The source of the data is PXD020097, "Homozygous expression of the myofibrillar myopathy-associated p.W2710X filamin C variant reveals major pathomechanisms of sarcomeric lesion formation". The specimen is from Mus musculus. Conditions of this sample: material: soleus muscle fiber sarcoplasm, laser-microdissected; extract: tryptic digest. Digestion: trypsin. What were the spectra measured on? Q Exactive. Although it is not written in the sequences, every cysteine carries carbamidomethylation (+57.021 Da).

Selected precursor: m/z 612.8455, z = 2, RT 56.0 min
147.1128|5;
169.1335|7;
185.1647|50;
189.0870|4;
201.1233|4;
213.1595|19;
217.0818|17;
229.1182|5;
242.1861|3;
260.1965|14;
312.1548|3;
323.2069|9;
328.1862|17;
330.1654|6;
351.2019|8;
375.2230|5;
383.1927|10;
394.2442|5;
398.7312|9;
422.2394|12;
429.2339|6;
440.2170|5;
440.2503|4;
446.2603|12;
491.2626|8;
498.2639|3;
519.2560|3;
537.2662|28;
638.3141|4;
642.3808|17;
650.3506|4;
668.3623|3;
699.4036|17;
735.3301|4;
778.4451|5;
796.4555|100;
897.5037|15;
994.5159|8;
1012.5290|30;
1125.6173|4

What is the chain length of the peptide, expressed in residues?
It contains 12 residues.

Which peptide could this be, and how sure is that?
1. VLDTPGPVADLK (99%)

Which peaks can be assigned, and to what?
y1 at 147.1128, a2 at 185.1647, internal DT-CO at 189.0870, internal LD-CO at 201.1233, b2 at 213.1595, internal DT at 217.0818, internal LD at 229.1182, y2-H2O at 242.1861, y2 at 260.1965, internal LDT-H2O at 312.1548, b3 at 328.1862, internal LDT at 330.1654, internal PGPV at 351.2019, y3 at 375.2230, internal PVAD at 383.1927, y8^2 at 398.7312, internal PGPVA at 422.2394, b4 at 429.2339, y9-H2O^2 at 440.2503, y4 at 446.2603, internal PGPVAD at 537.2662, y6 at 642.3808, y7 at 699.4036, y8-H2O at 778.4451, y8 at 796.4555, y9 at 897.5037, y10-H2O at 994.5159, y10 at 1012.5290, y11 at 1125.6173

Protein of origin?
Titin (Ttn, A2ASS6), residues 20484 to 20495.

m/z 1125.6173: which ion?
At m/z 1125.6173: y11, corresponding to the last 11 residues (LDTPGPVADLK), charge 1+.